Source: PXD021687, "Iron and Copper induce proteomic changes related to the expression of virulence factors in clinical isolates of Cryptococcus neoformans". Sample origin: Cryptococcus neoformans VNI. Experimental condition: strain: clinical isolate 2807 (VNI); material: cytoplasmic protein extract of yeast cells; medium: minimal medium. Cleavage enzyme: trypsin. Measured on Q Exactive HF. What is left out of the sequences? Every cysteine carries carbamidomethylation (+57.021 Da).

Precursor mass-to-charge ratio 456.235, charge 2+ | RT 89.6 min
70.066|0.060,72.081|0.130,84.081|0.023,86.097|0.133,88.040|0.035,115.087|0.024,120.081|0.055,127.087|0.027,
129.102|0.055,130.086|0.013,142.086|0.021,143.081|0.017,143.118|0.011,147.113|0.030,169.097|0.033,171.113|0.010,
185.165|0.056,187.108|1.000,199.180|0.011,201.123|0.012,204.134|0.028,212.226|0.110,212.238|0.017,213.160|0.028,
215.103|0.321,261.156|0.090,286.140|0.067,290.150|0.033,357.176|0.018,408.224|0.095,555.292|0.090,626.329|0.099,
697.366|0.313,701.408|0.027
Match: DVAAFFGGK, 99%
Formula: C43H62N10O12
Bond coverage: 7 of 8
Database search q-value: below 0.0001
Organism: Cryptococcus neoformans
Order not shown by the fragments: D1-V2
Peak identities: 147.113: y1, 204.134: y2, 261.156: y3, 408.224: y4, 555.292: y5, 626.329: y6, 697.366: y7, 215.103: b2, 286.140: b3, 357.176: b4, 129.102: y1-18, 130.086: y1-17, 88.040: a1, 187.108: a2, 115.087: AA-28 internal, 143.081: AA internal, 143.118: VA-28 internal, 171.113: VA internal, 290.150: AAF internal, 72.081: immonium V, 84.081: immonium K-17, 120.081: immonium F